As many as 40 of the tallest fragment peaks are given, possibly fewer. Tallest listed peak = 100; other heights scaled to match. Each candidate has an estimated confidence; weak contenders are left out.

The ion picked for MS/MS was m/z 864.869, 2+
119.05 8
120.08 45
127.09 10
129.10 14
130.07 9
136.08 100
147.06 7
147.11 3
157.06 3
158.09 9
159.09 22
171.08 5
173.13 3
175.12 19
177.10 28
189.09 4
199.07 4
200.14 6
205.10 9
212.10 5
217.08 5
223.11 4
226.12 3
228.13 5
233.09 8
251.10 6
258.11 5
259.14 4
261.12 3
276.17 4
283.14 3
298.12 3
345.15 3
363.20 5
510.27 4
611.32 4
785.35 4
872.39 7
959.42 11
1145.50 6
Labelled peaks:
m/z 175.12: y1 +R
m/z 276.17: y2 +T
m/z 363.20: y3 +S
m/z 510.27: y4 +F
m/z 611.32: y5 +T
m/z 785.35: y6 +C(pam)
m/z 872.39: y7 +S
m/z 959.42: y8 +S
m/z 1145.50: y9 +W
m/z 205.10: b2 +GF
m/z 158.09: y1-17
m/z 259.14: y2-17
m/z 177.10: a2
m/z 171.08: int. ST-18
m/z 189.09: int. ST
m/z 199.07: int. SE-18
m/z 217.08: int. SE
m/z 223.11: int. YS-28
m/z 233.09: int. YS-18
m/z 251.10: int. YS
m/z 120.08: F immonium
m/z 136.08: Y immonium
m/z 159.09: W immonium
Call: GFYSEWSSC(pam)TFSTR (very likely, 90%)
PTMs: propionamide on C9
Chemical formula: C77H105N19O25S
Theoretical neutral mass: 1727.7250 Da
Bond coverage: 10 of 13
Neutral mass: 1727.723 Da
Stretches of unproven order: G1-F2, Y3-E5

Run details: Peptides were produced with trypsin as the protease. Fragmentation type: HCD.